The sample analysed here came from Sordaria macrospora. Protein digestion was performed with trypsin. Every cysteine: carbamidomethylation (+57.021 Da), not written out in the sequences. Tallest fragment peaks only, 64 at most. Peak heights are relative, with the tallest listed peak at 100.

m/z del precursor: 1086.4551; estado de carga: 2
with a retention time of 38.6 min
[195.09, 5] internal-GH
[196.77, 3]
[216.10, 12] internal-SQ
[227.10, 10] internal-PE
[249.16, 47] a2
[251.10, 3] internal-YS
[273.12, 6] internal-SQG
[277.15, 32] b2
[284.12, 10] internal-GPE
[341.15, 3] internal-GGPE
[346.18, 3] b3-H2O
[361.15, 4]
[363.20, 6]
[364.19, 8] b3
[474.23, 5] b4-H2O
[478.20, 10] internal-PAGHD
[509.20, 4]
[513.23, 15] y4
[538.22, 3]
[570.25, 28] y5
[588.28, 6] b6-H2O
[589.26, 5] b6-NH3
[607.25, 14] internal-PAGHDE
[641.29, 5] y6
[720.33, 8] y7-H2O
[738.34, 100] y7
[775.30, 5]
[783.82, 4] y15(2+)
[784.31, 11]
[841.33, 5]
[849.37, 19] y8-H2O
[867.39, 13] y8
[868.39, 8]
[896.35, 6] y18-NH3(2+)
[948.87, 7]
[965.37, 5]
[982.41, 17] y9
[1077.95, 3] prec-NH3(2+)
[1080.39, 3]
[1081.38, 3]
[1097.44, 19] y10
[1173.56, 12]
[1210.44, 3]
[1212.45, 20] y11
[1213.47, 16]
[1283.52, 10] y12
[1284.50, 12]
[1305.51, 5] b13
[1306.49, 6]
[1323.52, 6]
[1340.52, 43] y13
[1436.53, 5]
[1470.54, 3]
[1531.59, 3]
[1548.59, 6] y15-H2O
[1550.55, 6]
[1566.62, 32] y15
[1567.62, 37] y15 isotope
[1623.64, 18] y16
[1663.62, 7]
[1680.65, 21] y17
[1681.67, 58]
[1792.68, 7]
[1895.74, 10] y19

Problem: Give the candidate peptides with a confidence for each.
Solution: LYSQGGPEGADDDEPAGHDEL
Confidence: very high
Other candidates: nothing close